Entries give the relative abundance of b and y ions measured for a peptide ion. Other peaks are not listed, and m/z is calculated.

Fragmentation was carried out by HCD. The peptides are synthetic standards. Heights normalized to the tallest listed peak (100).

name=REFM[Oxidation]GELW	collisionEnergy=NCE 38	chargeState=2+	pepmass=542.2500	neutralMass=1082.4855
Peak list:
- 205.097 = 63 y1
- 286.151 = 5 b2
- 290.631 = 8 b4++
- 318.181 = 17 y2
- 319.142 = 3 b5++
- 433.219 = 15 b3
- 580.255 = 16 b4
- 637.276 = 26 b5
- 766.319 = 100 b6
- 879.403 = 20 b7
//

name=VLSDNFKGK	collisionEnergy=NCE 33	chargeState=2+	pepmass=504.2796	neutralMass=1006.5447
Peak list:
- 147.113 = 5 y1
- 204.134 = 8 y2
- 213.160 = 22 b2
- 300.192 = 1 b3
- 332.229 = 13 y3
- 398.203 = 8 y7++
- 454.745 = 10 y8++
- 479.298 = 6 y4
- 593.341 = 12 y5
- 708.367 = 11 y6
- 795.400 = 100 y7
- 908.484 = 23 y8
//

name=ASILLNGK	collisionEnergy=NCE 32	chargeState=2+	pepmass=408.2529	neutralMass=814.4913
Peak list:
- 147.113 = 10 y1
- 159.076 = 21 b2
- 204.134 = 26 y2
- 216.134 = 1 y4++
- 272.160 = 6 b3
- 272.676 = 1 y5++
- 318.177 = 61 y3
- 329.218 = 1 y6++
- 385.245 = 1 b4
- 431.261 = 68 y4
- 544.345 = 100 y5
- 612.372 = 1 b6
- 657.429 = 26 y6
- 744.461 = 12 y7
//

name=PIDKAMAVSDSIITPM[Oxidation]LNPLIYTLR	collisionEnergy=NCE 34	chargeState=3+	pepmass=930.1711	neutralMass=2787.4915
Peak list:
- 175.119 = 51 y1
- 211.144 = 43 b2
- 326.171 = 17 b3
- 389.251 = 16 y3
- 454.266 = 12 b4
- 514.758 = 14 b10++
- 525.303 = 18 b5
- 552.314 = 36 y4
- 558.274 = 33 b11++
- 656.344 = 17 b6
- 665.398 = 16 y5
- 673.879 = 39 y11++
- 727.381 = 29 b7
- 826.449 = 38 b8
- 875.535 = 100 y7
- 989.578 = 45 y8
- 1102.662 = 33 y9
- 1115.540 = 20 b11
- 1346.750 = 54 y11
//

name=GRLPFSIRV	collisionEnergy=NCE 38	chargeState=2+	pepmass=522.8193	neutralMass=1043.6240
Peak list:
- 118.086 = 3 y1
- 214.130 = 48 b2
- 274.187 = 4 y2
- 311.190 = 2 y5++
- 327.214 = 15 b3
- 329.687 = 5 b6++
- 359.716 = 21 y6++
- 387.271 = 3 y3
- 416.258 = 4 y7++
- 464.280 = 20 b8++
- 474.303 = 19 y4
- 494.309 = 2 y8++
- 571.335 = 20 b5
- 621.372 = 22 y5
- 658.367 = 57 b6
- 718.425 = 100 y6
- 771.451 = 23 b7
- 831.509 = 37 y7
//